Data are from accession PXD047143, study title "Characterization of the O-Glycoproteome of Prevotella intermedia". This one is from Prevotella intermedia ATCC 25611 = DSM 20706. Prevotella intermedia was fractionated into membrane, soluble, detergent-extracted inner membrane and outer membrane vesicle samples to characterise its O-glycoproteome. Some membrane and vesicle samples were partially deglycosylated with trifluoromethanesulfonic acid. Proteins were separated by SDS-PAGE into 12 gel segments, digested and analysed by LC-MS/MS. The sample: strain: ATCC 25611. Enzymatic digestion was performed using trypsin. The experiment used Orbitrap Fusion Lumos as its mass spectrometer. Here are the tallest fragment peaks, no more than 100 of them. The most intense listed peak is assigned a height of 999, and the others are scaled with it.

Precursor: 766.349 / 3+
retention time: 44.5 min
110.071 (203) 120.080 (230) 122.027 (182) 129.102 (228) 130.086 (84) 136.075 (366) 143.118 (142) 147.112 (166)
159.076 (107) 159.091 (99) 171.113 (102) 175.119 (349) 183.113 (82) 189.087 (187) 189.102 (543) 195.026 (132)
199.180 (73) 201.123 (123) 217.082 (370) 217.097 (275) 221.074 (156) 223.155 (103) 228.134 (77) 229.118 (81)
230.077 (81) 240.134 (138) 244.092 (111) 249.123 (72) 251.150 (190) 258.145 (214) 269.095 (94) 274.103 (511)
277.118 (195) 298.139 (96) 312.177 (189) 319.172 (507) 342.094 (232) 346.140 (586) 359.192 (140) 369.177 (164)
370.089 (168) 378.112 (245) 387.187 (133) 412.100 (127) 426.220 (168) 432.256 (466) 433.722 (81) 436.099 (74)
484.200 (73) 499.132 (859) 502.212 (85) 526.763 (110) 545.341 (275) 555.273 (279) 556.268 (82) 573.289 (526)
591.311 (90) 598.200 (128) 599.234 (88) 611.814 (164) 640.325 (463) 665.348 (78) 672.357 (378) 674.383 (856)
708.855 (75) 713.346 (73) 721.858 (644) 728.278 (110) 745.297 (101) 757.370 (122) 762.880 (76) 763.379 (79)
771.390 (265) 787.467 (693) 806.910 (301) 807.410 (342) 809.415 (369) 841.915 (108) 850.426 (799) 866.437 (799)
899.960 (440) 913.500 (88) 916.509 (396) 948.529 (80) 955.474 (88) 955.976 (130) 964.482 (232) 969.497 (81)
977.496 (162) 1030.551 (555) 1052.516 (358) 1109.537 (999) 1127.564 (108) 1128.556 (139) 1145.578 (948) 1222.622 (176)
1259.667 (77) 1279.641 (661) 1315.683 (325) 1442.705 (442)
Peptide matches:
1. C[Cysteinyl]FEVSAVYGLGWGHVFNHR: highly likely, 85%
Formula: C104H145N29O27S2
Calculated monoisotopic mass: 2296.0306 Da
Peak labels: 1109.537: y9; 499.132: b3; 850.426: y15²⁺; 866.437: y7; 1279.641: y11; 721.858: y12²⁺; 573.289: y4; 640.325: y11²⁺; 1442.705: y12; 899.960: y16²⁺; 672.357: y5; 809.415: y6; 136.075: imm(Y); 1052.516: y8; 175.119: y1; 807.410: y14²⁺+i; 806.910: y14²⁺; 555.273: y9²⁺; 771.390: y13²⁺; 342.094: a2; 964.482: y17²⁺; 120.080: imm(F); 258.145: internal VSA; 110.071: imm(H); 277.118: internal FE; 312.177: y2; 1222.622: y10; 426.220: y3; 370.089: b2; 611.814: y10²⁺; 143.118: internal AV-CO; 240.134: internal VSA-H2O; 387.187: internal EVSA; 195.026: a1; 955.976: y17-NH3²⁺; 598.200: b4; 201.123: internal EV-CO; 526.763: y8²⁺; 841.915: y15-NH3²⁺; 159.076: internal SA; 171.113: internal AV; 159.091: imm(W); 955.474: y17-H2O²⁺; 556.268: y4-NH3; 229.118: internal EV; 433.722: y7²⁺; 763.379: y13-NH3²⁺+i; 228.134: internal GLG; 762.880: y13-NH3²⁺; 713.346: y12-NH3²⁺; 249.123: internal FE-CO